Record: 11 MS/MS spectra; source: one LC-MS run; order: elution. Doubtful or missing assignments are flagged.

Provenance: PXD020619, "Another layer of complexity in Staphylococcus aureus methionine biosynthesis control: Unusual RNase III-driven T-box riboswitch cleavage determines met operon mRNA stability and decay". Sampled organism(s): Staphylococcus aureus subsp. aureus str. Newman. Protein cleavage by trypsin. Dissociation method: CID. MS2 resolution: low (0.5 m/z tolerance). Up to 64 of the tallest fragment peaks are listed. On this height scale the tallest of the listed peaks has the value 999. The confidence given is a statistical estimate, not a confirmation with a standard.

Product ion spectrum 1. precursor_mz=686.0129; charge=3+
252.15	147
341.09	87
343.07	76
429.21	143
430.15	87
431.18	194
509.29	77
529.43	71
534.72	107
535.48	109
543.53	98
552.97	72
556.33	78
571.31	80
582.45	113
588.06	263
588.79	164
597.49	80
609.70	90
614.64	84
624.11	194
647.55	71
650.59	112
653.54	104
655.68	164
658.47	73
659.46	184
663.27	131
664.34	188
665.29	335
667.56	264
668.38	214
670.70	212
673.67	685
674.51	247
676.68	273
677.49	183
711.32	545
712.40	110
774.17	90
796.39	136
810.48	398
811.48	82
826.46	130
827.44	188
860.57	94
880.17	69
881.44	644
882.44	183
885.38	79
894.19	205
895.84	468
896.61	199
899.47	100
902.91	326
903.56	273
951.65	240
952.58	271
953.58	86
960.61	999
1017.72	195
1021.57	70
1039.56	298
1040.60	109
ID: K(+8)EAQAETDK(+8)SAAVSNEEPK(+8)
Conf.: high
PTMs: a heavy SILAC label on K1, a heavy SILAC label on K9 and a heavy SILAC label on K19
Backbone bonds with an ion: 11 of 18
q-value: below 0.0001
Protein: Uncharacterized protein (NWMN_1631, A0A0H3KH29)
Observed mass: 2055.017 Da
Fragment assignments: 252.15 y2, 711.32 y6, 810.48 y7, 952.58 y9, 1039.56 y10, 796.39 y15(2+), 860.57 y16(2+), 895.84 y17(2+), 960.61 y18(2+), 665.29 b6, 509.29 b9(2+), 552.97 b10(2+), 624.11 b12(2+), 673.67 b13(2+), 774.17 b15(2+), 902.91 b17(2+), 1021.57 y10-H2O, 664.34 b13-H2O(2+), 588.79 b11(2+) or y11(2+), 881.44 y8 or b8, 951.65 b18(2+) or y18-H2O(2+), 712.40 y6 13C, 811.48 y7 13C, 953.58 y9 13C, 1040.60 y10 13C

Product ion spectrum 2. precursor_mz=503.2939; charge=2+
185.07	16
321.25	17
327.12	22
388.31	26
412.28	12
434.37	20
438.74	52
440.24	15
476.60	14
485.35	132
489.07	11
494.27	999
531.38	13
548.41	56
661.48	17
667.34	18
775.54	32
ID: ETNLNIK(+8)R(+10)
Conf.: high
PTMs: a heavy SILAC label on K7 and a heavy SILAC label on R8
Backbone bonds with an ion: 5 of 7
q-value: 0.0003
Protein: Small ribosomal subunit protein uS13 (rpsM, A6QJ68)
Observed mass: 1004.573 Da
Fragment assignments: 321.25 y2, 434.37 y3, 548.41 y4, 775.54 y6, 388.31 y6(2+), 438.74 y7(2+), 327.12 b3-H2O, 440.24 b4-H2O, 667.34 b6-H2O, 494.27 precursor-H2O(2+)

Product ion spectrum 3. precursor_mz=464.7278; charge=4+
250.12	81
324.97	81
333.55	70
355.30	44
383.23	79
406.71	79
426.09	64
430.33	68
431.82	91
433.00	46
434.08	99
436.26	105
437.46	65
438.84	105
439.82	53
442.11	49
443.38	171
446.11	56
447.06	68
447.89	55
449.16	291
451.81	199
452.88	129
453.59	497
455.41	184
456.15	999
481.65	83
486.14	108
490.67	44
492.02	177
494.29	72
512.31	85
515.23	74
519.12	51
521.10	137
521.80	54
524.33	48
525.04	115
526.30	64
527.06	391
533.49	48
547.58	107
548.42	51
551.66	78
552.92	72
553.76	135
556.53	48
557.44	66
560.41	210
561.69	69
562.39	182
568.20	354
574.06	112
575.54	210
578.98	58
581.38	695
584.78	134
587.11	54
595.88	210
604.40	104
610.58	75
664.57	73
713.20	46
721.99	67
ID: NYK(+8)DHANELNHEVEK(+8)
Conf.: high
PTMs: a heavy SILAC label on K3 and a heavy SILAC label on K15
Backbone bonds with an ion: 10 of 14
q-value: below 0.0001
Protein: Uncharacterized protein SAV0968 (SAV0968, Q99VC2)
Observed mass: 1854.882 Da
Fragment assignments: 383.23 y3, 512.31 y4, 438.84 y7(2+), 560.41 y9(2+), 721.99 y12(2+), 527.06 y13(3+), 581.38 y14(3+), 547.58 b9(2+), 604.40 b10(2+), 449.16 b11(3+), 568.20 b14(3+), 250.12 a2

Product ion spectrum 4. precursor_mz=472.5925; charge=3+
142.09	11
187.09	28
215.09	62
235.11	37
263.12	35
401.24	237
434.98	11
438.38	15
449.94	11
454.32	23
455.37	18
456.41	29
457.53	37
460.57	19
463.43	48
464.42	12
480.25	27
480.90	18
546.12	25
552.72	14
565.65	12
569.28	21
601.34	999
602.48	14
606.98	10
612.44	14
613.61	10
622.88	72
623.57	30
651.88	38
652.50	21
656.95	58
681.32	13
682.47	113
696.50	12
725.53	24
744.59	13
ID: ITPDALESHISPK(+8)
Conf.: medium
Observed mass: 1414.756 Da
Fragment assignments: 601.34 y11(2+), 401.24 y11(3+), 651.88 y12(2+), 215.09 b2, 235.11 y2-NH3, 480.25 b5-H2O, 187.09 a2

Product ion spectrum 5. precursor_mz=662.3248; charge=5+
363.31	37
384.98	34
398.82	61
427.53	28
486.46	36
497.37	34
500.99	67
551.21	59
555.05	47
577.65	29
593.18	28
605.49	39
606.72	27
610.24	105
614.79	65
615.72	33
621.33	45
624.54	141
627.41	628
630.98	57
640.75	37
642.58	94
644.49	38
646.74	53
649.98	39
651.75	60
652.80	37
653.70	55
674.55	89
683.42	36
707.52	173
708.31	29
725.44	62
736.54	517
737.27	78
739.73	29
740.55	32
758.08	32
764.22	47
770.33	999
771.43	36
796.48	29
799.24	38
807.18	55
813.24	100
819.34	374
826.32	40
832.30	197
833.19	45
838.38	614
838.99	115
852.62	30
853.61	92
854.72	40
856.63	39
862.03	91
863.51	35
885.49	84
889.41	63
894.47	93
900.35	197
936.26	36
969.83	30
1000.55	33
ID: C(cam)K(+8)EAIDAGFTSVMIDASHSPFEENVATTK(+8)K(+8)
Conf.: high
PTMs: carbamidomethylation on C1, a heavy SILAC label on K2, a heavy SILAC label on K29 and a heavy SILAC label on K30
Backbone bonds with an ion: 8 of 29
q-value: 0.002
Protein: Fructose-bisphosphate aldolase (fba, P67477)
Observed mass: 3306.588 Da
Fragment assignments: 674.55 y18(3+), 736.54 y20(3+), 770.33 y21(3+), 819.34 y22(3+), 838.38 y23(3+), 862.03 y24(3+), 900.35 y25(3+), 497.37 b4, 610.24 b5, 725.44 b6, 796.48 b7, 853.61 b8, 1000.55 b9, 707.52 y19(3+) or b6-H2O, 854.72 b8 13C

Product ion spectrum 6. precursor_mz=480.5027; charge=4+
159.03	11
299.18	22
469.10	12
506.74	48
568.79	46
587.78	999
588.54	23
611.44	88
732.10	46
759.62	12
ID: SAGWIAHILEQYK(+8)DNR(+10)
Conf.: fairly high
PTMs: a heavy SILAC label on K13 and a heavy SILAC label on R16
Backbone bonds with an ion: 5 of 15
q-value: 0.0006
Protein: Citrate synthase (citZ, A0A0H3K8Z0)
Observed mass: 1917.982 Da
Fragment assignments: 299.18 y2, 506.74 y12(3+), 568.79 y13(3+), 587.78 y14(3+), 611.44 y15(3+)

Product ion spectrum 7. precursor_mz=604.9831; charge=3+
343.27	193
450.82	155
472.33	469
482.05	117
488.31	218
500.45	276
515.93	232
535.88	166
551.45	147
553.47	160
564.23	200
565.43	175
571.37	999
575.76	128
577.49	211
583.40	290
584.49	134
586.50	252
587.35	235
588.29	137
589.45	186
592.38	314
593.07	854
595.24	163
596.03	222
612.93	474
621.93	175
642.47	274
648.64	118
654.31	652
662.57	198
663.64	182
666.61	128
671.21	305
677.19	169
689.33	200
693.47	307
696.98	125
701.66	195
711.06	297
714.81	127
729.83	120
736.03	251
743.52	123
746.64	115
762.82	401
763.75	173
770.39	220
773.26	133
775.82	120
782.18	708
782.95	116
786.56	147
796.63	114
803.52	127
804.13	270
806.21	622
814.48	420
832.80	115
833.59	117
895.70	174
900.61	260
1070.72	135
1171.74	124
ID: STDALLNNAVATAVETGR(+10)
Conf.: fairly high
PTMs: a heavy SILAC label on R18
Backbone bonds with an ion: 9 of 17
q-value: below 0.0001
Protein: Pyruvate kinase (pyk, Q99TG5)
Observed mass: 1811.927 Da
Fragment assignments: 343.27 y3, 472.33 y4, 571.37 y5, 642.47 y6, 743.52 y7, 814.48 y8, 488.31 b5, 900.61 b9, 450.82 b9(2+), 500.45 b10(2+), 1070.72 b11, 535.88 b11(2+), 1171.74 b12, 586.50 b12(2+), 621.93 b13(2+), 671.21 b14(2+), 736.03 b15(2+), 786.56 b16(2+), 583.40 b6-H2O, 577.49 b12-H2O(2+), 612.93 b13-H2O(2+), 662.57 b14-H2O(2+), 806.21 b17-H2O(2+), 584.49 b6-H2O 13C

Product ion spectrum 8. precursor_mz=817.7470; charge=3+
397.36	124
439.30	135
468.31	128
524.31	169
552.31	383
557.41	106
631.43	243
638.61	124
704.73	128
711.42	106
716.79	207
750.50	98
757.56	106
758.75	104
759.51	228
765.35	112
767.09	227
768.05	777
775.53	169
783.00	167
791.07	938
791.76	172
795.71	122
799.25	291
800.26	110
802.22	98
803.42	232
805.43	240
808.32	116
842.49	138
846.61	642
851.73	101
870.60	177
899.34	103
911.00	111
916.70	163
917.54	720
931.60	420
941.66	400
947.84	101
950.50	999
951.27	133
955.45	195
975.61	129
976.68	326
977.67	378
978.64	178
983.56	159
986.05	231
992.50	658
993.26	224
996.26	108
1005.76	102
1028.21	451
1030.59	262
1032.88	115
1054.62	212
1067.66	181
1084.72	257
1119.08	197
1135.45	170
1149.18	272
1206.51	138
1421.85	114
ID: LGFYAPTAGQEASQLASQYALEK(+8)
Conf.: high
PTMs: a heavy SILAC label on K23
Backbone bonds with an ion: 13 of 22
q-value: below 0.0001
Protein: Pyruvate dehydrogenase E1 component subunit alpha (pdhA, P60089)
Observed mass: 2450.219 Da
Fragment assignments: 397.36 y3, 468.31 y4, 631.43 y5, 759.51 y6, 846.61 y7, 917.54 y8, 1030.59 y9, 851.73 y16(2+), 950.50 y18(2+), 986.05 y19(2+), 1067.66 y20(2+), 552.31 b5, 750.50 b7, 1421.85 b14, 711.42 b14(2+), 768.05 b15(2+), 911.00 b18(2+), 992.50 b19(2+), 1028.21 b20(2+), 1084.72 b21(2+), 1149.18 b22(2+), 941.66 y18-H2O(2+), 638.61 b13-H2O(2+), 983.56 b19-H2O(2+), 524.31 a5, 803.42 b8-H2O or b16(2+)

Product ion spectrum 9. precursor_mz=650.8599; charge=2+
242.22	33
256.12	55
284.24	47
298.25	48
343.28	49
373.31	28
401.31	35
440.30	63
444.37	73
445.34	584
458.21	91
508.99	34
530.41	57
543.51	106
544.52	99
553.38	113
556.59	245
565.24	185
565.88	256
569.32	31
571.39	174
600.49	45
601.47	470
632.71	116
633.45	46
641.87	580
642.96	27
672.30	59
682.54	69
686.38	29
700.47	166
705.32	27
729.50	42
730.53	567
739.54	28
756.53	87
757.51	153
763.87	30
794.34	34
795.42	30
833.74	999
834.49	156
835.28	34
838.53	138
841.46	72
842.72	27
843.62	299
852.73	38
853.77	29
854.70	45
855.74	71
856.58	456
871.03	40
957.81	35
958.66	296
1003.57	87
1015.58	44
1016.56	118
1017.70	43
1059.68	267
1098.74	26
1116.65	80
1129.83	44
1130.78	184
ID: GIATDIEGVFIR(+10)
Conf.: high
PTMs: a heavy SILAC label on R12
Backbone bonds with an ion: 10 of 11
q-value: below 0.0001
Protein: Pyridoxal 5'-phosphate synthase subunit PdxT (pdxT, A6QEH2)
Observed mass: 1299.705 Da
Fragment assignments: 298.25 y2, 445.34 y3, 601.47 y5, 730.53 y6, 843.62 y7, 958.66 y8, 1059.68 y9, 530.41 y9(2+), 1130.78 y10, 565.88 y10(2+), 242.22 b3, 343.28 b4, 458.21 b5, 571.39 b6, 700.47 b7, 757.51 b8, 856.58 b9, 1003.57 b10, 1116.65 b11, 440.30 b5-H2O, 553.38 b6-H2O, 682.54 b7-H2O, 739.54 b8-H2O, 838.53 b9-H2O, 1098.74 b11-H2O, 729.50 a8, 641.87 precursor-H2O(2+)

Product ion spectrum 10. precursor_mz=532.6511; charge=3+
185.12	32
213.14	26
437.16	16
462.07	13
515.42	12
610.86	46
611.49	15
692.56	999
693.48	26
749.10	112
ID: VLYFAEIK(+8)DILQK(+8)
Conf.: fairly high
PTMs: a heavy SILAC label on K8 and a heavy SILAC label on K13
Backbone bonds with an ion: 3 of 12
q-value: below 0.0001
Protein: Molybdopterin synthase sulfur carrier subunit (moaD, Q7A441)
Observed mass: 1594.931 Da
Fragment assignments: 610.86 y10(2+), 692.56 y11(2+), 749.10 y12(2+), 213.14 b2, 185.12 a2

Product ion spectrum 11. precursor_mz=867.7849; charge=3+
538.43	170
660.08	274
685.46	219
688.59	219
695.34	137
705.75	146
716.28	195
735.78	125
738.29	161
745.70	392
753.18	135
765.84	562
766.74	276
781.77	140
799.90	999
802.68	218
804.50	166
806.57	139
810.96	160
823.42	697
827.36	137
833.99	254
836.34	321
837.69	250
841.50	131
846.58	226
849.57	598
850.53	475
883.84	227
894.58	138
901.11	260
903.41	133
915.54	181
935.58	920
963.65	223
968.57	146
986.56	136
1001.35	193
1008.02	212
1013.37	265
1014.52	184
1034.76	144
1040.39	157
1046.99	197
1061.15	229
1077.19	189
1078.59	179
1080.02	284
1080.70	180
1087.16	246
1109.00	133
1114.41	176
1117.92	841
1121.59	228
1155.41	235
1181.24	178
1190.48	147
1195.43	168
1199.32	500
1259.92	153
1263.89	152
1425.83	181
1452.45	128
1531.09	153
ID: MSQVFQEINQIIVK(+8)PLDEIYAD
Conf.: fairly high
PTMs: a heavy SILAC label on K14
Backbone bonds with an ion: 8 of 21
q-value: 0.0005
Protein: UPF0342 protein NWMN_1737 (NWMN_1737, A6QI27)
Observed mass: 2600.333 Da
Fragment assignments: 935.58 y8, 1078.59 y18(2+), 963.65 b8, 660.08 b11(2+), 1531.09 b13, 765.84 b13(2+), 833.99 b14(2+), 1061.15 b18(2+), 1117.92 b19(2+), 1199.32 b20(2+), 1190.48 b20-H2O(2+)